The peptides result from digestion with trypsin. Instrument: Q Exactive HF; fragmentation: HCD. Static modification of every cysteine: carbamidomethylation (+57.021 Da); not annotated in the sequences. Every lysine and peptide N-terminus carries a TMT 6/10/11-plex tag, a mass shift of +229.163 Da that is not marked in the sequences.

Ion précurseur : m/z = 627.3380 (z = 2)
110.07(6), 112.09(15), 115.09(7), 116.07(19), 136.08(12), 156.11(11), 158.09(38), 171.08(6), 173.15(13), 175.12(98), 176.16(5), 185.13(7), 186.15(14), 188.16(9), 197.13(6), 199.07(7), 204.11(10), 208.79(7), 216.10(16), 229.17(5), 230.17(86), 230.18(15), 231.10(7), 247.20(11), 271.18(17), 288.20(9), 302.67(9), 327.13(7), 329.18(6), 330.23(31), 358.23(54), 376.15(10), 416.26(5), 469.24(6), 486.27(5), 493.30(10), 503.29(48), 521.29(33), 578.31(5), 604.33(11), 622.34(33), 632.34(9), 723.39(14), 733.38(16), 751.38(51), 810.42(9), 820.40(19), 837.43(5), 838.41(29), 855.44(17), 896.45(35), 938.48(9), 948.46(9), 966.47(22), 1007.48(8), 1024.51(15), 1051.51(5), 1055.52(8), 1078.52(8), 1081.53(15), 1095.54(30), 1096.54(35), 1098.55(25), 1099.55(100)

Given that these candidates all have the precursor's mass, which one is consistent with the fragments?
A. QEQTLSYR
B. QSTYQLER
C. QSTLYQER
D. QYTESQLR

D, which is QYTESQLR.

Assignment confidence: 99%
Peak identities: 175.12 = y1; 230.17 = tag ion; 358.23 = b1; 751.38 = b4; 503.29 = y4; 158.09 = y1-NH3; 896.45 = y7; 521.29 = b2; 622.34 = b3; 330.23 = a1; 838.41 = b5; 966.47 = b6; 820.40 = b5-H2O; 271.18 = y2-NH3; 216.10 = int(SQ); 733.38 = y6; 112.09 = imm R-NH3; 723.39 = a4; 136.08 = imm Y; 604.33 = b3-H2O; 493.30 = a2; 288.20 = y2; 810.42 = a5; 632.34 = y5; 938.48 = a6; 948.46 = b6-H2O; 231.10 = int(TE); 329.18 = int(SQL); 486.27 = y4-NH3; 416.26 = y3